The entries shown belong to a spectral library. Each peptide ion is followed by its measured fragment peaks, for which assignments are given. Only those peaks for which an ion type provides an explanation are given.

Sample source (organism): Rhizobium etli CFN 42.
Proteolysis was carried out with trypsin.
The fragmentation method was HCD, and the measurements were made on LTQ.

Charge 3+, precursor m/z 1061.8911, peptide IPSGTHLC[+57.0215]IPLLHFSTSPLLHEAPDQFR
picco 110.072 int. 49 "immonium H"
picco 175.120 int. 48 "y1"
picco 450.248 int. 54 "y3"
picco 593.306 int. 41 "b6"
picco 662.326 int. 42 "y5"
picco 706.393 int. 37 "b7"
picco 720.398 int. 26 "b13²⁺"
picco 733.367 int. 49 "y6"
picco 837.455 int. 21 "b15²⁺"
picco 862.409 int. 55 "y7"
picco 866.420 int. 32 "b8"
picco 941.471 int. 27 "y16²⁺"
picco 941.971 int. 36 "y16²⁺ isotope"
picco 979.507 int. 57 "b9"
picco 999.469 int. 87 "y8"
picco 1024.195 int. 33 "y27³⁺"
picco 1055.890 int. 26 "prec-H2O³⁺"
picco 1103.082 int. 58 "y19²⁺"
picco 1112.553 int. 25 "y9"
picco 1189.646 int. 31 "b11"
picco 1239.635 int. 25 "y21²⁺"
picco 1296.185 int. 22 "y22²⁺"
picco 1302.731 int. 62 "b12"
picco 1322.693 int. 100 "y11"
picco 1409.721 int. 40 "y12"
picco 1510.786 int. 29 "y13"
picco 1597.801 int. 40 "y14"
picco 1744.863 int. 26 "y15"
Probability: 0.99

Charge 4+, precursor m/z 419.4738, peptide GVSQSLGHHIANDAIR
picco 110.072 int. 17 "immonium H"
picco 129.103 int. 100 "a2"
picco 157.098 int. 12 "b2"
picco 175.120 int. 30 "y1"
picco 195.088 int. 7 "internal-GH"
picco 216.099 int. 27 "internal-SQ"
picco 288.204 int. 18 "y2"
picco 359.242 int. 26 "y3"
picco 395.205 int. 9 "internal-SLGH"
picco 455.251 int. 18 "y8²⁺"
picco 474.269 int. 10 "y4"
picco 523.782 int. 8 "y9²⁺"
picco 552.292 int. 10 "y10²⁺"
picco 588.312 int. 19 "y5"
picco 608.833 int. 8 "y11²⁺"
picco 643.349 int. 7 "y12-H2O²⁺"
picco 652.350 int. 33 "y12²⁺"
picco 659.350 int. 41 "y6"
picco 707.866 int. 9 "y13-NH3²⁺"
picco 772.434 int. 30 "y7"
picco 909.493 int. 33 "y8"
Probability: 0.99

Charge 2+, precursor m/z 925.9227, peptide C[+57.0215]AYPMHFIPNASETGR
picco 110.072 int. 9 "immonium H"
picco 175.120 int. 11 "y1"
picco 204.081 int. 10 "a2"
picco 232.076 int. 25 "b2"
picco 285.136 int. 5 "internal-HF"
picco 333.189 int. 6 "y3"
picco 366.161 int. 10 "internal-PMH"
picco 395.140 int. 19 "b3"
picco 513.230 int. 10 "internal-PMHF"
picco 614.809 int. 11 "y11²⁺"
picco 626.315 int. 10 "internal-PMHFI"
picco 728.856 int. 17 "y13²⁺"
picco 760.292 int. 9 "b6"
picco 810.392 int. 9 "y14²⁺"
picco 814.373 int. 5 "y8-NH3"
picco 831.398 int. 100 "y8"
picco 907.363 int. 14 "b7"
picco 917.411 int. 7 "prec-NH3²⁺"
picco 917.914 int. 8 "prec-NH3²⁺ isotope"
picco 944.483 int. 34 "y9"
picco 1020.447 int. 12 "b8"
picco 1091.552 int. 48 "y10"
picco 1228.612 int. 23 "y11"
picco 1359.650 int. 8 "y12"
picco 1456.704 int. 30 "y13"
Probability: 0.99

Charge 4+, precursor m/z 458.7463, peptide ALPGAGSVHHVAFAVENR
picco 110.072 int. 44 "immonium H"
picco 120.081 int. 46 "immonium F"
picco 155.082 int. 18 "internal-PG"
picco 157.134 int. 100 "a2"
picco 175.120 int. 39 "y1"
picco 185.129 int. 23 "b2"
picco 289.163 int. 36 "y2"
picco 418.206 int. 59 "y3"
picco 517.275 int. 45 "y4"
picco 588.313 int. 25 "y5"
picco 735.381 int. 23 "y6"
picco 747.387 int. 15 "y14²⁺"
picco 775.898 int. 47 "y15²⁺"
picco 806.419 int. 62 "y7"
picco 905.488 int. 37 "y8"
picco 1042.549 int. 19 "y9"
Probability: 0.99